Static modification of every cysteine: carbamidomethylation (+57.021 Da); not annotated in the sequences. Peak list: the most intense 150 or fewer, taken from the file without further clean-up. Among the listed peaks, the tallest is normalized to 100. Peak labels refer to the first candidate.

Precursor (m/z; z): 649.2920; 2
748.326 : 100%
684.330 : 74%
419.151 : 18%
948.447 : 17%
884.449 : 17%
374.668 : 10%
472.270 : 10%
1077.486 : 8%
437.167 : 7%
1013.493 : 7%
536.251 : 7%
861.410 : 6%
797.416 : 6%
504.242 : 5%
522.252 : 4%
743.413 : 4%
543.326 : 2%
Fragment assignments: 374.668: y6(2+), 419.151: b4-H2O, 437.167: b4, 536.251: y4, 684.330: y6-CH4SO, 748.326: y6, 797.416: y7-CH4SO, 861.410: y7, 884.449: y8-CH4SO, 948.447: y8, 1013.493: y9-CH4SO, 1077.486: y9
Call: GYESIPDM(ox)VDR
Reliability: 99%
PTMs: oxidation on M8; Intensity explained: 92%; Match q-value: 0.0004; Neutral mass: 1296.569 Da; Order not fixed by the main ion series: G1-Y2, P6-D7, M8-R11

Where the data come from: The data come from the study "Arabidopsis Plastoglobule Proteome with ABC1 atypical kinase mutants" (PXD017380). Sample source (organism): Arabidopsis thaliana. Sample details: strain: Col-0; time: 2.5 weeks growth; medium: soil, 16 hour photoperiod. The protein sample was treated with trypsin for digestion. The mass spectrometer used for acquisition was Q Exactive.